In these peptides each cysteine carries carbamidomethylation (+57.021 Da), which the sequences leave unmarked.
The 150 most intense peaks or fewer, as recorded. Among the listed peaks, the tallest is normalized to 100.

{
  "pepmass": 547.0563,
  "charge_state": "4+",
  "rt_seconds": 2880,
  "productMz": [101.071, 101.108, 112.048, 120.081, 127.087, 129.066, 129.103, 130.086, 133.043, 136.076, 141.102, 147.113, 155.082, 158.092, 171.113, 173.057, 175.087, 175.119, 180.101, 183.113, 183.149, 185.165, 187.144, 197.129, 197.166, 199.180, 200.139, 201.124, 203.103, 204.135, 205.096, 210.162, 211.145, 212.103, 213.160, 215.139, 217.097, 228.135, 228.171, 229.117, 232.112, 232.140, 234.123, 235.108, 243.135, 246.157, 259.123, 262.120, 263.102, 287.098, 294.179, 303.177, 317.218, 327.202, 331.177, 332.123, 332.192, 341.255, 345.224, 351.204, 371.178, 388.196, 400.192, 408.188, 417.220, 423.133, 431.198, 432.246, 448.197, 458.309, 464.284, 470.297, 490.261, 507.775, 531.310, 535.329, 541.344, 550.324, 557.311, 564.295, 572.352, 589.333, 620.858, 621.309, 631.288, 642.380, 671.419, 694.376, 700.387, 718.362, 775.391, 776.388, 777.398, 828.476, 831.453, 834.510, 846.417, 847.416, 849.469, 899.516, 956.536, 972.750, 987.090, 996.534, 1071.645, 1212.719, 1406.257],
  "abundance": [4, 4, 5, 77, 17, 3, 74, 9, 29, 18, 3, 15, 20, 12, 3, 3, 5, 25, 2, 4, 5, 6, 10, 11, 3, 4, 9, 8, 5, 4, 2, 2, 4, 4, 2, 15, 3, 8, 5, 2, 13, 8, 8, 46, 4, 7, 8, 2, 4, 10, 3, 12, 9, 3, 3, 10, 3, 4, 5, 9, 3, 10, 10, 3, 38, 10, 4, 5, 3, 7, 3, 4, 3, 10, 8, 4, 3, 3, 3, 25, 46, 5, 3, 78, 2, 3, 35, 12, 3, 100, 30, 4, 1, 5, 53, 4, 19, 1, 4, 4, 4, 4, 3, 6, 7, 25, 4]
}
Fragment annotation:
- int. AG-28, 101.071
- a1, 101.108
- F immonium, 120.081
- int. GP-28, 127.087
- int. AG, 129.066
- int. GP, 155.082
- y1-17, 158.092
- int. VA, 171.113
- y1, 175.119
- int. VL-28, 185.165
- int. KA, 200.139
- int. DL-28, 201.124
- int. GF, 205.096
- b2-18, 210.162
- b2-17, 211.145
- int. GPG, 212.103
- int. VL, 213.160
- int. LE-28, 215.139
- int. VAG, 228.135
- b2, 228.171
- int. DL, 229.117
- y2, 232.140
- int. FN-28, 234.123
- int. LE, 243.135
- int. FN, 262.120
- y3, 303.177
- b3, 341.255
- y8^2+, 388.196
- y4-17, 400.192
- y4, 417.220
- b4, 470.297
- y19^4+, 490.261
- b9^2+, 507.775
- b11^2+, 620.858
- y6, 621.309
- b6, 700.387
- y7, 718.362
- y8, 775.391
- y8 13C, 776.388
- y8 13C2, 777.398
- b7, 828.476
- y9, 846.417
- y9 13C, 847.416
- b8, 899.516
- b9-18, 996.534
Top candidate: KVLEETKADLLVAGPGFNAGR
Probability correct: 99%
Could also be: none in contention
Modifications: none | Molecular formula: C97H161N27O30 | Calculated monoisotopic mass: 2184.1903 Da | Mass error: +2.7 ppm | Bond coverage: 16 of 20 | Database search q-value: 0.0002 | Neutral mass: 2184.196 Da | Order not shown by the fragments: K1-V2, E5-T6, G16-F17

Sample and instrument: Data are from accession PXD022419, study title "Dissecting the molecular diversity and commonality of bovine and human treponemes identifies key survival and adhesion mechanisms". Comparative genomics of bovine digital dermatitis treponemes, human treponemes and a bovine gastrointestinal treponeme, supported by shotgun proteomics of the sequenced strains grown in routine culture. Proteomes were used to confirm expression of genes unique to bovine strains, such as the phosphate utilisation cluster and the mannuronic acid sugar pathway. Recorded for this sample: organism: Treponema pedis; material: cell pellet. The digestion used trypsin. These spectra were measured on Q Exactive.